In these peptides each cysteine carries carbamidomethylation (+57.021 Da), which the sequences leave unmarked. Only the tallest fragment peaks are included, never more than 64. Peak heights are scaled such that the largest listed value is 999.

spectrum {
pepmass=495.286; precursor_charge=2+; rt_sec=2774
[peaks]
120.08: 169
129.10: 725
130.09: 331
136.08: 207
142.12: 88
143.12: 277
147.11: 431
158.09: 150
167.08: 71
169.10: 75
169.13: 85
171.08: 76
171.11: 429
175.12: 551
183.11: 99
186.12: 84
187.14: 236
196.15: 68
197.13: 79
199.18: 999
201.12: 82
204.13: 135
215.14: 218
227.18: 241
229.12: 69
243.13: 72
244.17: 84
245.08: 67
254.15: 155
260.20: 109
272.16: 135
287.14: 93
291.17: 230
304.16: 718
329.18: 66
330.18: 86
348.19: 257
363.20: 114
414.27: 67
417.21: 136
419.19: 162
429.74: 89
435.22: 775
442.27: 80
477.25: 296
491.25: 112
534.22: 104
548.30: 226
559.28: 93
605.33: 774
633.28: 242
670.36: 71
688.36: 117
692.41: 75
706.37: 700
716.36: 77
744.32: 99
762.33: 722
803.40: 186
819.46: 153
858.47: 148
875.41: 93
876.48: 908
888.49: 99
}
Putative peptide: IGLTGISGSGK
Match probability: 0.99
Alternative assignments: none
Modified residues: none; Chemical formula: C42H76N12O15; Calculated monoisotopic mass: 988.5553 Da; Intensity explained: 56%; Bonds covered: 10 of 10; Protein's organism: Homo sapiens; Precursor neutral mass: 988.557 Da
Marked peaks:
y(1): 147.11
y(2): 204.13
y(3): 291.17
y(4): 348.19
y(5): 435.22
y(6): 548.30
y(7): 605.33
y(8): 706.37
y(9): 819.46
y(10): 876.48
b(2): 171.11
b(5): 442.27
y(1)-H2O: 129.10
y(1)-NH3: 130.09
y(2)-H2O: 186.12
y(4)-H2O: 330.18
y(5)-H2O: 417.21
y(8)-H2O: 688.36
y(10)-H2O: 858.47
y(10)-H2O++: 429.74
a(2): 143.12
a(5): 414.27
IS-H2O internal: 183.11
LT-CO internal: 187.14
LT-H2O internal: 197.13
IS internal: 201.12
LT internal: 215.14
GLT-H2O internal: 254.15
GLT internal: 272.16
GLTG internal: 329.18

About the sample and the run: The origin of the sample is Homo sapiens. Conditions of this sample: clinical group: histologically normal; time: fetal; material: liver; extract: basic reversed-phase peptide fractionation; method: basic reversed-phase fractionation, LTQ Orbitrap Elite; fraction: 24. Precursors were fragmented using HCD.